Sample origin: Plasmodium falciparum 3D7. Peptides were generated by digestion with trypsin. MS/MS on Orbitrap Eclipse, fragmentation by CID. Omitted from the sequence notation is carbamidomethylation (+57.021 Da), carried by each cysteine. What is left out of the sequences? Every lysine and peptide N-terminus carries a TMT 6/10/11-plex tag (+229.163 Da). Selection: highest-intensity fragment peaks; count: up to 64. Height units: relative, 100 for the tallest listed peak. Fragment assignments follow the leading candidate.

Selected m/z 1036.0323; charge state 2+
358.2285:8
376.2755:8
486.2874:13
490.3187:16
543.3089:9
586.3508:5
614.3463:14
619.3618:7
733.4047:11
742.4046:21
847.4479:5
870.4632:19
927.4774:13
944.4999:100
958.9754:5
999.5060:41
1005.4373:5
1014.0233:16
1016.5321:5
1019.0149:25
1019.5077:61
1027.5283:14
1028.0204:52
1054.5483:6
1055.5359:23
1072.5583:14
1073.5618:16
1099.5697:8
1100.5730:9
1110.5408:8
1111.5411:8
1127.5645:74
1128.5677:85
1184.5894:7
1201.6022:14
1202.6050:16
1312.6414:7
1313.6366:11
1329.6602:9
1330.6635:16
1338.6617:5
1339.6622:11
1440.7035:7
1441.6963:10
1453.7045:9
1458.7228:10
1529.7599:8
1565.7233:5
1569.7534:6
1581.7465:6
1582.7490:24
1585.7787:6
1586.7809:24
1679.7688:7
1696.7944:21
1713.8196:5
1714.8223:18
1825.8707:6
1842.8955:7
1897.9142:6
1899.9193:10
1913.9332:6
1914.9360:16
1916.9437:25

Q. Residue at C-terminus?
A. That is lysine (K).

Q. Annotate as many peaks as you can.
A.
y6	944.4999
b8 M+1	1128.5677
b8	1127.5645
b7	999.5060
y7-NH3	1055.5359
b5	742.4046
y13-NH3	1696.7944
b6	870.4632
y2	490.3187
y7 M+1	1073.5618
y8 M+1	1202.6050
y7	1072.5583
b4	614.3463
y8	1201.6022
precursor-NH3(2+)	1027.5283
y6-NH3	927.4774
b2	486.2874
y9-NH3 M+1	1313.6366
y4	733.4047
y10-NH3 M+1	1441.6963
b3	543.3089
y9	1329.6602
a8 M+1	1100.5730
b1	358.2285
b8-NH3 M+1	1111.5411
b8-NH3	1110.5408
y1	376.2755
a8	1099.5697
y9-NH3	1312.6414
y3	619.3618
y10-NH3	1440.7035
y7-H2O	1054.5483
b12	1581.7465
y12	1585.7787
y5	847.4479
b10	1338.6617
a4	586.3508

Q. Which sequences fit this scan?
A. QQGAQQEQPNNENK
Match probability: 99%

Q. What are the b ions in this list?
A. b1, b2, b3, b4, b5, b6, b7, b8, b10 and b12.